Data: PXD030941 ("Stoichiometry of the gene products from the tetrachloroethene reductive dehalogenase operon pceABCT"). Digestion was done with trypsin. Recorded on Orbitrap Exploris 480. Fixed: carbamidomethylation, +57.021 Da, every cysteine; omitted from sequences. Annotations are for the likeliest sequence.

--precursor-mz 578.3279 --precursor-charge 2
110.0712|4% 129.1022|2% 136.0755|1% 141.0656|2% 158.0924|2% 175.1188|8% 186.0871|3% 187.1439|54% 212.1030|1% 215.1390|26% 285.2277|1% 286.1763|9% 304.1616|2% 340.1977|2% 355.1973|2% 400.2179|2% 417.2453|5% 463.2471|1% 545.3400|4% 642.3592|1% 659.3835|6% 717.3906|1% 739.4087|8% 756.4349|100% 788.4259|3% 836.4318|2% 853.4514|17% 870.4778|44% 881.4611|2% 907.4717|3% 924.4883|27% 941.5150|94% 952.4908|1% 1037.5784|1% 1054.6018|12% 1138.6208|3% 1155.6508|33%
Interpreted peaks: 158.0924 y1-NH3 | 175.1188 y1 | 186.0871 int(AN) | 187.1439 a2 | 212.1030 int(NP) | 215.1390 b2 | 286.1763 b3 | 304.1616 y2 | 340.1977 int(PNK) | 400.2179 b4 | 417.2453 y3 | 545.3400 y4 | 642.3592 y5-NH3 | 659.3835 y5 | 739.4087 b7 | 756.4349 y6 | 853.4514 y7-NH3 | 870.4778 y7 | 924.4883 y8-NH3 | 941.5150 y8 | 1037.5784 y9-NH3 | 1054.6018 y9 | 1155.6508 p
Hits:
1) TLANPNKLER: 99%
Formula: C49H86N16O16 | Calculated mass: 1154.6408 Da | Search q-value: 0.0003 | Precursor neutral mass: 1154.641 Da